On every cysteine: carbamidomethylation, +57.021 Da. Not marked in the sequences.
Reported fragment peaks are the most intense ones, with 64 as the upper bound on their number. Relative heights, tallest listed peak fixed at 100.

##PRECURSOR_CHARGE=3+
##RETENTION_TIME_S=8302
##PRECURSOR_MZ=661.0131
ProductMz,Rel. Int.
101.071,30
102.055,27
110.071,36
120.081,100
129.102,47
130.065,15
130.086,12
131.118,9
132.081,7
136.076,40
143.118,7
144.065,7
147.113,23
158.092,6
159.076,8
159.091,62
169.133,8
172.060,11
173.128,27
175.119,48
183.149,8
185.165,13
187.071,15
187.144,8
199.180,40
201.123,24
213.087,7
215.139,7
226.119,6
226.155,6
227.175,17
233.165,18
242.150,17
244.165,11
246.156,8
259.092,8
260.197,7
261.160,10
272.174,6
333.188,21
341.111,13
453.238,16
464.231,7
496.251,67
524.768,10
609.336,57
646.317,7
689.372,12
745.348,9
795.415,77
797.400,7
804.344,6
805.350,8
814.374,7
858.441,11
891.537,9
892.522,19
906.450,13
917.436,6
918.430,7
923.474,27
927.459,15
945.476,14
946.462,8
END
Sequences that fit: {"ADIKEMGLSLQWLYSAR": "very high"}
Elemental formula: C89H141N23O26S
Calculated monoisotopic mass: 1980.0139 Da
Bond coverage: 11 of 16
Protein match: Transferrin receptor protein 1 (TFRC, P02786)
Measured neutral mass: 1980.017 Da
Marked peaks: {"y1": 175.119, "y2": 246.156, "y3": 333.188, "y4": 496.251, "y5": 609.336, "y6": 795.415, "y7": 923.474, "b2": 187.071, "b7": 745.348, "b8": 858.441, "b9": 945.476, "y1-NH3": 158.092, "y7-NH3": 906.450, "y7-H2O++": 453.238, "b9-H2O": 927.459, "b9-H2O++": 464.231, "a2": 159.076, "internal-LS-CO": 173.128, "internal-LS": 201.123, "internal-LQ": 242.150, "imm. Q": 101.071, "imm. E": 102.055, "imm. Y": 136.076, "imm. W": 159.091}

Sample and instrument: The analysed material came from Homo sapiens. Recorded for this sample: strain: primary erythroid progenitor (CFU-E) cells; material: whole cell lysate; clinical group: healthy donor; treatment: unstimulated, growth factor deprived; method: label-free LC-MS/MS, Q Exactive. The protease here was trypsin. Frag. method: HCD.